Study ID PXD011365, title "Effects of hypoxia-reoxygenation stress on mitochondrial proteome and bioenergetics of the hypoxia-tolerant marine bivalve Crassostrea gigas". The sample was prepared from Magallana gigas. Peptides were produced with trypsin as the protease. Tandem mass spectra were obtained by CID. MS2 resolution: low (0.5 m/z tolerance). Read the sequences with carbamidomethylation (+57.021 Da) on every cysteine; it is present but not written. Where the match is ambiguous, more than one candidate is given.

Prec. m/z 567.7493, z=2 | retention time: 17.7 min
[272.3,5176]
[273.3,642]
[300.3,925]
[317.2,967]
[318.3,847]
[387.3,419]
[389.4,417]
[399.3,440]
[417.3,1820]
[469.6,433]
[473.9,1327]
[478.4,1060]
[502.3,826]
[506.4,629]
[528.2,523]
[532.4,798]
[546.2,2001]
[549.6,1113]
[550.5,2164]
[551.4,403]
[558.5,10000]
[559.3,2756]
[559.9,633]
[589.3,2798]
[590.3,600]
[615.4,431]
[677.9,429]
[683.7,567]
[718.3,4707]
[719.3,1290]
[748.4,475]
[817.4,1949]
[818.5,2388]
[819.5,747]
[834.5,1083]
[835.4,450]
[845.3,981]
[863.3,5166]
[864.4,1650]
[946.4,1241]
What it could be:
  STEVESDDPR 99%
Modified residues: none
Monoisotopic mass: 1133.4837 Da
Error: +0.3 ppm
Explained intensity: 71%
Cleavages seen: 7 of 9
Termini: one end was not made by the enzyme
Residues whose order the peaks leave open: S1-T2, P9-R10
Fragment assignments:
[272.3,5176] (y2)
[273.3,642] (?)
[300.3,925] (b3-H2O)
[317.2,967] (?)
[318.3,847] (?)
[387.3,419] (y3)
[389.4,417] (a4)
[399.3,440] (b4-H2O)
[417.3,1820] (b4)
[469.6,433] (?)
[473.9,1327] (y8++)
[478.4,1060] (?)
[502.3,826] (y4)
[506.4,629] (?)
[528.2,523] (b5-H2O)
[532.4,798] (?)
[546.2,2001] (b5)
[549.6,1113] (?)
[550.5,2164] (?)
[551.4,403] (?)
[558.5,10000] (precursor-H2O++)
[559.3,2756] (?)
[559.9,633] (?)
[589.3,2798] (y5)
[590.3,600] (y5 iso1)
[615.4,431] (b6-H2O)
[677.9,429] (?)
[683.7,567] (?)
[718.3,4707] (y6)
[719.3,1290] (y6 iso1)
[748.4,475] (b7)
[817.4,1949] (y7)
[818.5,2388] (?)
[819.5,747] (?)
[834.5,1083] (?)
[835.4,450] (?)
[845.3,981] (b8-H2O)
[863.3,5166] (b8)
[864.4,1650] (b8 iso1)
[946.4,1241] (y8)